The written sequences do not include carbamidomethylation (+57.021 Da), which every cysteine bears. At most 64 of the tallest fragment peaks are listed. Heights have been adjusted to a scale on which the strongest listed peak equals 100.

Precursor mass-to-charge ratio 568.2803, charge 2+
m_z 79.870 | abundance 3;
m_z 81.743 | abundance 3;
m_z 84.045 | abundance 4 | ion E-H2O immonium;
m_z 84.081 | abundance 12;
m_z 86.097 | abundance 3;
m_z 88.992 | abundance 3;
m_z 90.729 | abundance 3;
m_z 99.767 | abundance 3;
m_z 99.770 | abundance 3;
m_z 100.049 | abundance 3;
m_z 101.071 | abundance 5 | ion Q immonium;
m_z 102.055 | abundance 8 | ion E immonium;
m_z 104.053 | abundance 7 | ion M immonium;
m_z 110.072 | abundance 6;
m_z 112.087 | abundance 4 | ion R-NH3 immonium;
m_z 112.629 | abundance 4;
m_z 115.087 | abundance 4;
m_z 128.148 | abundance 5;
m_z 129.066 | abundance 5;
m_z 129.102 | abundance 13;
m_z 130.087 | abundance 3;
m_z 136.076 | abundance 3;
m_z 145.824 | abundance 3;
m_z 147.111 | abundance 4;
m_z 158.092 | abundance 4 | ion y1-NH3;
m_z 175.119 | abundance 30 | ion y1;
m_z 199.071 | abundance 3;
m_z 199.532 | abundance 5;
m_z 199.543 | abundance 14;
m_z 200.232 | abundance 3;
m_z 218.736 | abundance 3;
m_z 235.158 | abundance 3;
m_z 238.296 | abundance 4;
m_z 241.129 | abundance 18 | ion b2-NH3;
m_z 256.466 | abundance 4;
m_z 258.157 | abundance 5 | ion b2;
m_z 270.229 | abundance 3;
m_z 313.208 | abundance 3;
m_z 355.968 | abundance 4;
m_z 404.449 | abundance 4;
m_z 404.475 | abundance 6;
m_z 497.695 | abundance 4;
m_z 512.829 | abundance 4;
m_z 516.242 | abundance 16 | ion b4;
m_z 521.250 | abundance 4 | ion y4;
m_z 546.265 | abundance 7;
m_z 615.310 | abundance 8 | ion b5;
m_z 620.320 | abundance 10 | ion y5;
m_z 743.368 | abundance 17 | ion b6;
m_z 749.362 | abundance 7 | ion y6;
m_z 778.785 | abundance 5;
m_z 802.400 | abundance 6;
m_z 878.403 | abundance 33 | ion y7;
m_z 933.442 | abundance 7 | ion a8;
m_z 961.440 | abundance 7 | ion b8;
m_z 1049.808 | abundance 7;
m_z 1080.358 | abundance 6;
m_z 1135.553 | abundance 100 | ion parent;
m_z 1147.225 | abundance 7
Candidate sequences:
1. TREEVQSMR, probability 99%
Mods: none
Formula: C44H78N16O17S
Calculated mass: 1134.5452 Da
Precursor mass error: +0.8 ppm
Share of listed intensity explained: 61%
Backbone bonds with an ion: 6 of 8
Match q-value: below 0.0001
Measured neutral mass: 1134.546 Da
Order not shown by the fragments: T1-R2, S7-M8

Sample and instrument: Biological source: Schistosoma mansoni. The peptides come from proteins digested with trypsin.